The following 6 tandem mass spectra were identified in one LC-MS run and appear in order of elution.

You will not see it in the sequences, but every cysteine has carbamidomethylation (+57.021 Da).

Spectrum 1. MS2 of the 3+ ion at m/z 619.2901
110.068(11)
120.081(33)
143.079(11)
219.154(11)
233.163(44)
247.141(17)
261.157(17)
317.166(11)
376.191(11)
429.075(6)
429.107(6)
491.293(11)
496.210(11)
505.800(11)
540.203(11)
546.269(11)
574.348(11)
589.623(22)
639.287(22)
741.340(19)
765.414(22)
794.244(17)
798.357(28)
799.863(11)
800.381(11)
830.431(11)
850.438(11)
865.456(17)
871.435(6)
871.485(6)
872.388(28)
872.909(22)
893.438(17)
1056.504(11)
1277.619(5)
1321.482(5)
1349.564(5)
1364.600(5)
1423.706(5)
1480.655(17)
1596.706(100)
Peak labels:
893.438	y7
1056.504	y8
1480.655	y12
798.357	y13++
261.157	b2
376.191	b3
546.269	b9++
233.163	a2
120.081	Imm-F
Likeliest peptide: LFDGFGYYKQEEMTK (prob. 0.90)

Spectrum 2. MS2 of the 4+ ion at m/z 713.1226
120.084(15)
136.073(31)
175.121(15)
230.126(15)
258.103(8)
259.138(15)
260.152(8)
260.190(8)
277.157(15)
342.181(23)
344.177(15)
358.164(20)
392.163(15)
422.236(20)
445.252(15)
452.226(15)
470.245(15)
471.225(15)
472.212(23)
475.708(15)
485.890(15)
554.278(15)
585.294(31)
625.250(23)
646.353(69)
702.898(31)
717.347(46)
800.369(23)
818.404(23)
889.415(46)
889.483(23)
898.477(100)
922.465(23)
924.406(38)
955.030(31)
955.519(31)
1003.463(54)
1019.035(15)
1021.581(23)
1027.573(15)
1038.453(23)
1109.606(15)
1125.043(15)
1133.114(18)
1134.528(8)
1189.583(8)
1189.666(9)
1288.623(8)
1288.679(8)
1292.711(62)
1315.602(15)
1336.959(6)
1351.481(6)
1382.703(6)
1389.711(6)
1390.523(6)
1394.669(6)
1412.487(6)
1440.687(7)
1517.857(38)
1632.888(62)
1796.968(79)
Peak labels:
175.121	y1
646.353	y12++
702.898	y13++
1517.857	y14
1632.888	y15
898.477	y16++
955.030	y17++
1019.035	y18++
1133.114	y20++
1189.666	y21++
472.212	b4
585.294	b5
889.483	y16-H2O++
924.406	b8-NH3
1315.602	b11-NH3
342.181	internal LNN
358.164	internal DEL
452.226	internal QHVS
471.225	internal ELNN
136.073	Imm-Y
Likeliest peptide: LNDELNNQIYDLIGGRPQHVSQVAR (prob. 0.90)

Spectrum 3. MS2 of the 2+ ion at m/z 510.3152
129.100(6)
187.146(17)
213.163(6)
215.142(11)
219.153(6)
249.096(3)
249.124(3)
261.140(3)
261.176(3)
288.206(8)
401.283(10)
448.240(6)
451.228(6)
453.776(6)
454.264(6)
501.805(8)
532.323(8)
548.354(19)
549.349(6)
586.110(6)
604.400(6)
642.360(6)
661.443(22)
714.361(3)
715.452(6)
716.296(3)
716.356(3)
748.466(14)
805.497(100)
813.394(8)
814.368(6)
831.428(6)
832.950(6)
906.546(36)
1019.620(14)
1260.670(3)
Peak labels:
288.206	y2
401.283	y3
548.354	y4
661.443	y5
748.466	y6
805.497	y7
906.546	y8
453.776	y8++
215.142	b2
454.264	b5-H2O
187.146	a2
501.805	precursor-NH3++
Likeliest peptide: LTGSLFLLR (prob. 0.99)

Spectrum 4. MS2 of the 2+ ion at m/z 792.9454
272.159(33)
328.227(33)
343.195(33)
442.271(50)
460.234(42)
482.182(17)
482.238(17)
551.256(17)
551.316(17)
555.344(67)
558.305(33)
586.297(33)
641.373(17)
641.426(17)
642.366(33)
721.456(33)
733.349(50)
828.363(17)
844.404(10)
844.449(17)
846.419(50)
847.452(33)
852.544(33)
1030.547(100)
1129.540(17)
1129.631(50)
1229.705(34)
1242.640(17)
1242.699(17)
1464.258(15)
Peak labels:
460.234	y4
733.349	y7
846.419	y8
1030.547	y10
1129.631	y11
1242.699	y12
272.159	b3
343.195	b4
555.344	b6
852.544	b9
721.456	b8-H2O
Likeliest peptide: LSAALVLALDASPESK (prob. 0.90)

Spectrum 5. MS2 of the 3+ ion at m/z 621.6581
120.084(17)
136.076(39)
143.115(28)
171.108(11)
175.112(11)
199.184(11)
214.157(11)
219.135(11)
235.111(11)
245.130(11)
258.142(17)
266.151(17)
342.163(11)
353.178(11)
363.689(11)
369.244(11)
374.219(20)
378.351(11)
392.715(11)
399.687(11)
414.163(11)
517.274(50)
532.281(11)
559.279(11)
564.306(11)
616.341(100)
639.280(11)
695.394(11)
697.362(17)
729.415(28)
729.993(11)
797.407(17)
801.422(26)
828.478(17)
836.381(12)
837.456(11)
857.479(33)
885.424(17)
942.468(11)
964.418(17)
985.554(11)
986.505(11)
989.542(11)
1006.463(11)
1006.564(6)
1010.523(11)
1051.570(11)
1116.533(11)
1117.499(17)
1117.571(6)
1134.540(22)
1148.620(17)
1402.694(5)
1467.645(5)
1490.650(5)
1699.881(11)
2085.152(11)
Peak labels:
517.274	y5
616.341	y6
729.415	y7
857.479	y8
985.554	y9
1148.620	y10
258.142	b3
1134.540	b10
697.362	b7-H2O
1116.533	b10-H2O
1117.499	b10-NH3
143.115	a2
136.076	Imm-Y
Likeliest peptide: GLSDTQLYQQIVDAGVR (prob. 0.90)

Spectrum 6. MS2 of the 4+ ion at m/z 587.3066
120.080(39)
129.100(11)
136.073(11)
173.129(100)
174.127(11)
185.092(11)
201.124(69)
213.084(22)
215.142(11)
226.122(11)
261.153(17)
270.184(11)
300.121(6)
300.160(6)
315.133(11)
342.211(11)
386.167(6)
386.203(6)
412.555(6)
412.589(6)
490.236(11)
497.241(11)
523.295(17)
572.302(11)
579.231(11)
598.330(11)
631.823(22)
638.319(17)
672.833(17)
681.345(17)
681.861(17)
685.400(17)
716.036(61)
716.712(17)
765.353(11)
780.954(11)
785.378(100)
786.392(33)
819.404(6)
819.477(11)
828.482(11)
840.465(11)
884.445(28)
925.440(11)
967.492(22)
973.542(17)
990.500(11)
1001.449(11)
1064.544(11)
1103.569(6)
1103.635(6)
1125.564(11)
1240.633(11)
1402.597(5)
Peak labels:
261.153	y2
523.295	y4
638.319	y5
785.378	y6
884.445	y7
1240.633	y10
967.492	y16++
716.036	y18+++
201.124	b2
1064.544	y18-H2O++
173.129	a2
270.184	a3
120.080	Imm-F
136.073	Imm-Y
Likeliest peptide: TVPDIDSHKLDQLVFDYVNK (prob. 0.90)

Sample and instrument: Proteins were digested with trypsin. The instrument in this experiment was TripleTOF 6600+.